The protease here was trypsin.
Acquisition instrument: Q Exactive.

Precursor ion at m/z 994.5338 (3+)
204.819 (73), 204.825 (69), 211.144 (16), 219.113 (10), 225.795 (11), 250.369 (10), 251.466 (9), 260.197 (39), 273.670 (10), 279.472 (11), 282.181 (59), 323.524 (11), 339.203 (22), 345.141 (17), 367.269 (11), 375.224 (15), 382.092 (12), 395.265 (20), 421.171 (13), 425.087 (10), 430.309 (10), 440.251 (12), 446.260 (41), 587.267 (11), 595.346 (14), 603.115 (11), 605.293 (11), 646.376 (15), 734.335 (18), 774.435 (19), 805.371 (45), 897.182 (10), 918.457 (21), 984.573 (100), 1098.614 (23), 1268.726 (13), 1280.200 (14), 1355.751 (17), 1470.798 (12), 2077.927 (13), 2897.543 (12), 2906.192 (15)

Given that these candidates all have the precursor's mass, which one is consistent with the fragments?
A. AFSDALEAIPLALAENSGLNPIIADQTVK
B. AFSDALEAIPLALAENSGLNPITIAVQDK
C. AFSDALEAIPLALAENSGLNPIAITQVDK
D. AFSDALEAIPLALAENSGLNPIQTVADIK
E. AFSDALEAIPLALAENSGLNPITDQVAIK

Candidate D. A count of matched b and y ions gives 11 for A, 11 for B, 11 for C, 15 for D and 13 for E.

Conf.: very strong
Annotated peaks: {"internal IP": 211.144, "b2+": 219.113, "y2+": 260.197, "internal AIP": 282.181, "internal PIQ": 339.203, "y3+": 375.224, "internal AIPL": 395.265, "b4+": 421.171, "internal PIQT": 440.251, "y4+": 446.260, "internal PLALAE": 595.346, "b6+": 605.293, "y6+": 646.376, "b7+": 734.335, "y7+": 774.435, "b8+": 805.371, "b9+": 918.457, "y9+": 984.573, "y10+": 1098.614, "y12+": 1268.726, "y13+": 1355.751}